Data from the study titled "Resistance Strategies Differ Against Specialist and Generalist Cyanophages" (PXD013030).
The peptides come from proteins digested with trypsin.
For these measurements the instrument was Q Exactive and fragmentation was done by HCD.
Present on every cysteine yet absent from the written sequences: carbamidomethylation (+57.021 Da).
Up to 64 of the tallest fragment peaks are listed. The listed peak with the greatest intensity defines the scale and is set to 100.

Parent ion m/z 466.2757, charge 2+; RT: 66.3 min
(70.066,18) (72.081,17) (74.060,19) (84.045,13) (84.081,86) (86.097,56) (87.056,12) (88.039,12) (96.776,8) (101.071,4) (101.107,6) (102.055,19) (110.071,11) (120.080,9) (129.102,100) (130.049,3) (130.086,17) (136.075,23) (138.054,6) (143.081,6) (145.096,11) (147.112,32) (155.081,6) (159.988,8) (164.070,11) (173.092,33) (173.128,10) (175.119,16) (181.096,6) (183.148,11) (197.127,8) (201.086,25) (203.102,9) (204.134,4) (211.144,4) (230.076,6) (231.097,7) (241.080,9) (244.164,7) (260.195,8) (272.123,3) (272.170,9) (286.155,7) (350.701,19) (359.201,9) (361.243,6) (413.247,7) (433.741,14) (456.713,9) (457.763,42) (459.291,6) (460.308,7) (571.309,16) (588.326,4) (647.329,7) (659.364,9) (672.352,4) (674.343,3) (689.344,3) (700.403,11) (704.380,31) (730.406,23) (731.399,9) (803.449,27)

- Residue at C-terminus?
  Lysine, symbol K.

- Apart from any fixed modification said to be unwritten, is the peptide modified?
  No reportable modification.

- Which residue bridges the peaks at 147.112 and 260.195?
  The match is leucine or isoleucine (L/I): gap 113.083, residue mass 113.084.

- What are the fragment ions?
  147.112  y1
260.195  y2
460.308  y4
231.097  b2
672.352  b6
129.102  y1-H2O
130.086  y1-NH3
74.060  a1
203.102  a2
457.763  p-NH3^2+
84.045  imm. E-H2O
84.081  imm. K-NH3
86.097  imm. L/I
101.071  imm. Q
101.107  imm. K
102.055  imm. E

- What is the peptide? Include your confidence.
  1) TELQSLIK	0.85

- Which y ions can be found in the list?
  y1, y2 and y4.